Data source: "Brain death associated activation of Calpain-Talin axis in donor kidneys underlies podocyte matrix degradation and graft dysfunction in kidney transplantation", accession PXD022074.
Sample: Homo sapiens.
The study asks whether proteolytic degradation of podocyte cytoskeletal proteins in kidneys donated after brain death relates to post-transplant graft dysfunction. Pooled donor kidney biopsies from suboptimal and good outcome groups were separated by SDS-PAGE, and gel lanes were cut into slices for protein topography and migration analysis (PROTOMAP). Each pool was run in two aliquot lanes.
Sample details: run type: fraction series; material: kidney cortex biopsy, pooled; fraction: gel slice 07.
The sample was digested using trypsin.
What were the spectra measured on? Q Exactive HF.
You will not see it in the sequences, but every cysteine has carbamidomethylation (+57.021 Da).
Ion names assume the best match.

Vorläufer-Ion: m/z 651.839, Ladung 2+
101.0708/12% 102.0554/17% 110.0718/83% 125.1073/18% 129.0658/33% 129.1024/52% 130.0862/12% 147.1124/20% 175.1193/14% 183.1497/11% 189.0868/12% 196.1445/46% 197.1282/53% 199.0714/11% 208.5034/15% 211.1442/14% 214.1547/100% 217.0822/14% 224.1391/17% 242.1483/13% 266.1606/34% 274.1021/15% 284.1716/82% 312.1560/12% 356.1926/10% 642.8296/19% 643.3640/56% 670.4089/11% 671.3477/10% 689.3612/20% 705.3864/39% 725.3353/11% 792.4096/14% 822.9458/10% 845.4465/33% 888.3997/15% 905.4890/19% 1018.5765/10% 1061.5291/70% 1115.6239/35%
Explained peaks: y1 +K = 147.1124, y2 +H = 284.1716, y5 +EYI = 689.3612, y7 +GV = 845.4465, y9 +SE = 1061.5291, b2 +QI = 242.1483, y1-H2O = 129.1024, y1-NH3 = 130.0862, y2-H2O = 266.1606, y5-H2O = 671.3477, b2-H2O = 224.1391, b3-NH3 = 312.1560, b7-H2O = 725.3353, b8-H2O = 888.3997, a1 = 101.0708, a2 = 214.1547, precursor-H2O++ = 642.8296, internal-SE-CO = 189.0868, internal-SE-H2O = 199.0714, internal-SE = 217.0822, internal-SEG = 274.1021, imm E = 102.0554, imm H = 110.0718
Best candidate: QISEGVEYIHK - high, 99%
Formula: C58H91N15O19; Theoretical neutral mass: 1301.6616 Da; Explained intensity: 62%; Cleavages seen: 5 of 10; Organism: Homo sapiens; Residues the ladder does not order: Q1-I2, S3-E4, G5-V6, E7-I9